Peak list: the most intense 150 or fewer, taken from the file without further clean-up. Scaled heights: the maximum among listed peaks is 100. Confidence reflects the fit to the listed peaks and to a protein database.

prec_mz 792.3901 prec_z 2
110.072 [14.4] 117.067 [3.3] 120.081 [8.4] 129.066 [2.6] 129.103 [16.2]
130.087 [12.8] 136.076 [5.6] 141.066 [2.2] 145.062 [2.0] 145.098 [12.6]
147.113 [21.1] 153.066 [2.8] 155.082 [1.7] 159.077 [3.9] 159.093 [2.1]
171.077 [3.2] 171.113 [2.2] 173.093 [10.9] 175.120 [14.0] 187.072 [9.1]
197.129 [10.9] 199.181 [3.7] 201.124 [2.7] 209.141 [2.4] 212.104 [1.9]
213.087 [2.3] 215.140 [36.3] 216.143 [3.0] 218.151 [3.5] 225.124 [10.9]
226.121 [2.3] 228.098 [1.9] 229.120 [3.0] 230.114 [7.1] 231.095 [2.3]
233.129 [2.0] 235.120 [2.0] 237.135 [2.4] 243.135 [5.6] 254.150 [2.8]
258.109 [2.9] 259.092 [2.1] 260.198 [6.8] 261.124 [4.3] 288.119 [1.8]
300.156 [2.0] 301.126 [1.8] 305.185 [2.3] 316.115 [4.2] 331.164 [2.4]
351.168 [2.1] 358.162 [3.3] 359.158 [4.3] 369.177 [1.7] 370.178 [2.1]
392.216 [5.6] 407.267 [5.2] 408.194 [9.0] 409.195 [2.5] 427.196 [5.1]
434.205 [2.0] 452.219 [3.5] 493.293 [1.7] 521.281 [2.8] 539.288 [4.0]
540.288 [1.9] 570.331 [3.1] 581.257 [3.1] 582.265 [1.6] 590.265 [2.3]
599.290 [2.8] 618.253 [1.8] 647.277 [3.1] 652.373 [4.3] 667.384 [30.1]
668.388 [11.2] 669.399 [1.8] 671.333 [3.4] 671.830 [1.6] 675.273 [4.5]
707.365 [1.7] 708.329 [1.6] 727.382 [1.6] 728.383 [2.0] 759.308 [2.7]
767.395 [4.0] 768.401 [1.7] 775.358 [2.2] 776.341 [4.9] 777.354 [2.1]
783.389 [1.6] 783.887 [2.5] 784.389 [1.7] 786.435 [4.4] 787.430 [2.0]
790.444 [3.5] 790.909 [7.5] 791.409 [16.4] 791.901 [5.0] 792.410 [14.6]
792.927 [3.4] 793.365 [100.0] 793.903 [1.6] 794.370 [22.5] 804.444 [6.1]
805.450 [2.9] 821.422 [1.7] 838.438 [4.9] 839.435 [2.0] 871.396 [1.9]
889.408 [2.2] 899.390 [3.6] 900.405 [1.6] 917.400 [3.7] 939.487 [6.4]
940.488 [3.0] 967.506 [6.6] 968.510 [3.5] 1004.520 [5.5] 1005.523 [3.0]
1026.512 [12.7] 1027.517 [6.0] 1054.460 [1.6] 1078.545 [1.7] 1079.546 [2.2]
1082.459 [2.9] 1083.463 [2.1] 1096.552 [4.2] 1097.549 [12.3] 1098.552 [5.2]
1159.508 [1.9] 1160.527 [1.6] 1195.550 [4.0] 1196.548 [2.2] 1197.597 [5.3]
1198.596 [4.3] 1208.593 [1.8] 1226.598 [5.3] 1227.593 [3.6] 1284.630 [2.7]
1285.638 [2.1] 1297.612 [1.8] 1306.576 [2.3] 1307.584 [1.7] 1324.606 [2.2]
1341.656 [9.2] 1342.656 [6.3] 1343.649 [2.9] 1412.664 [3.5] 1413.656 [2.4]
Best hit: ELGSTEYHPYFIK [firm]
Mods: none; Chemical formula: C75H106N16O22; Theoretical neutral mass: 1582.7668 Da; Error: -0.7 ppm; Explained intensity: 38%; Bonds covered: 11 of 12; Order taken from the database: E1-L2
Assigned peaks:
215.14 a2
667.38 y5
147.11 y1
129.10 y1-H2O
110.07 immonium H
130.09 y1-NH3
668.39 y5 isotope
225.12 b2-H2O
1341.66 y11
408.19 PYF internal
120.08 immonium F
260.20 y2
967.51 y7
1342.66 y11 isotope
804.44 y6
136.08 immonium Y
243.14 b2
1197.60 y9
407.27 y3
261.12 PY internal
1198.60 y9 isotope
1096.55 y8
917.40 b8
899.39 b8-H2O
968.51 y7 isotope
671.33 y11 2+
117.07 GS-CO internal
570.33 y4
216.14 a2 isotope
805.45 y6 isotope
1343.65 y11 2nd isotope
521.28 PYFI internal
1284.63 y10
409.20 PYF internal isotope
783.89 precursor-NH3 2+
1306.58 b11-H2O
889.41 a8
171.11 LG internal
1079.55 y8-H2O isotope
1285.64 y10 isotope
145.06 GS internal
300.16 b3
233.13 PY-CO internal
235.12 HP internal
1159.51 b10-H2O
784.39 precursor-NH3 2+ isotope
369.18 b4-H2O
1078.55 y8-H2O
1307.58 b11-H2O isotope
783.39 precursor-H2O 2+
671.83 y11 2+ isotope

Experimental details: The digest was prepared with trypsin. Method used for fragmentation: HCD.